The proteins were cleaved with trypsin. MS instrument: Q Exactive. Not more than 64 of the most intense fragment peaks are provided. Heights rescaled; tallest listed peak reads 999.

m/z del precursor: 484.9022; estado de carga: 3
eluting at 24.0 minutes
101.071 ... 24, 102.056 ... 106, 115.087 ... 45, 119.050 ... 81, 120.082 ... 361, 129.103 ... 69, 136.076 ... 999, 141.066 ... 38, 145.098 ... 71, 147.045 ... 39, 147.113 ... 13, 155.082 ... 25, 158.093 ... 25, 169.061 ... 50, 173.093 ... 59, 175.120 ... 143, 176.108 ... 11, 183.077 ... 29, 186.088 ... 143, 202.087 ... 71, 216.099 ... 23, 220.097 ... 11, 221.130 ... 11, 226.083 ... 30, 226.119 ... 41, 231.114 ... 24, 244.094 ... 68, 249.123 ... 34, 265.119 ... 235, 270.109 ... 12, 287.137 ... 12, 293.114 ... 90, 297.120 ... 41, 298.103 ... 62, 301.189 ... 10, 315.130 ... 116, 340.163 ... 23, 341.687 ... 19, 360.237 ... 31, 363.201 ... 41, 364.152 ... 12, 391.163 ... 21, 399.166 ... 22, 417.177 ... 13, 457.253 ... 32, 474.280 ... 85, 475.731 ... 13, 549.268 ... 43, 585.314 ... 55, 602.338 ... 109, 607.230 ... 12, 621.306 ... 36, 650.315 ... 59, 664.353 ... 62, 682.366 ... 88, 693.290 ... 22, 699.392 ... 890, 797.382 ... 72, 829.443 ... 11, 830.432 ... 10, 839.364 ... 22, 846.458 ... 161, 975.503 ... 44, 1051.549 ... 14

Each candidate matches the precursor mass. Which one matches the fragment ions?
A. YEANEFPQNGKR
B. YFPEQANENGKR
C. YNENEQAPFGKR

A (YEANEFPQNGKR).

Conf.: 99%
Annotation: y1 = 175.120, y3 = 360.237, y4 = 474.280, y5 = 602.338, y6 = 699.392, y7 = 846.458, y8 = 975.503, b2 = 293.114, b3 = 364.152, y1-NH3 = 158.093, y4-NH3 = 457.253, y5-NH3 = 585.314, y6-NH3 = 682.366, y6-NH3++ = 341.687, a2 = 265.119, int(AN) = 186.088, int(NE-CO) = 216.099, int(NE-H2O) = 226.083, int(PQ) = 226.119, int(NE) = 244.094, int(EAN-H2O) = 297.120, int(EAN) = 315.130, int(PQN) = 340.163, int(NEF) = 391.163, immonium Q = 101.071, immonium E = 102.056, immonium F = 120.082, immonium Y = 136.076